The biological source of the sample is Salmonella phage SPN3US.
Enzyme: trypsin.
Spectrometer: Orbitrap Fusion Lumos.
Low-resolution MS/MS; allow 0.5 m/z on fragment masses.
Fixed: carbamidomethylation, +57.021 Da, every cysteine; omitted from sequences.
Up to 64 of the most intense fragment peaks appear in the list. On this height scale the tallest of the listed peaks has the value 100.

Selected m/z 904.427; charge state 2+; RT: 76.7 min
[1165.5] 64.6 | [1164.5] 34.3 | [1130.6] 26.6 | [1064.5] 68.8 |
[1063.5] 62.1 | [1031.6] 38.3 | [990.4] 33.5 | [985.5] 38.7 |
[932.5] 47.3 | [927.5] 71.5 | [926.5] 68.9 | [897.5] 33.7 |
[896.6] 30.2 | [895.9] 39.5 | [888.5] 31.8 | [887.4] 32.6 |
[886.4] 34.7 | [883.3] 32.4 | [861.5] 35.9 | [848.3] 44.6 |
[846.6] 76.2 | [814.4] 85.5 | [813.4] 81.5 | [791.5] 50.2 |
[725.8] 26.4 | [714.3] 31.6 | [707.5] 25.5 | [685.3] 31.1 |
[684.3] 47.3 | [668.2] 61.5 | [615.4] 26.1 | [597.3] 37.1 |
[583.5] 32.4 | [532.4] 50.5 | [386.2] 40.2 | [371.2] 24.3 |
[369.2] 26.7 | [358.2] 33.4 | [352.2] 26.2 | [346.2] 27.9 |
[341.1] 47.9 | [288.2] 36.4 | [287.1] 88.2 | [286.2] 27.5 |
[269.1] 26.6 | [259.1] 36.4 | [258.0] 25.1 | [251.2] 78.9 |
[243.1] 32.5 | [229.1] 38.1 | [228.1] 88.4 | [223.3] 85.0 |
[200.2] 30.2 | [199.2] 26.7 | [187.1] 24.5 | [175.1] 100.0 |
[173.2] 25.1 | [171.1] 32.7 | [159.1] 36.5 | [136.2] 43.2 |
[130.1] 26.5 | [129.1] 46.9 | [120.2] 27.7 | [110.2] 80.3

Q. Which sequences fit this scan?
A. LNMDGLTHIESYMQR (confidence 99%)

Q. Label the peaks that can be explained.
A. y1 (175.1), b2 (228.1), y6 (813.4), imm. H (110.2), y7 (926.5), y8 (1063.5), y8²⁺ (532.4), b3-H2O (341.1), y5 (684.3), imm. Y (136.2), y4 (597.3), y9 (1164.5), a2 (200.2), y2-NH3 (286.2), y12²⁺ (725.8)

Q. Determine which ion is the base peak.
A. That's y1 at m/z 175.1, in other words the last residue (R), charge 1+.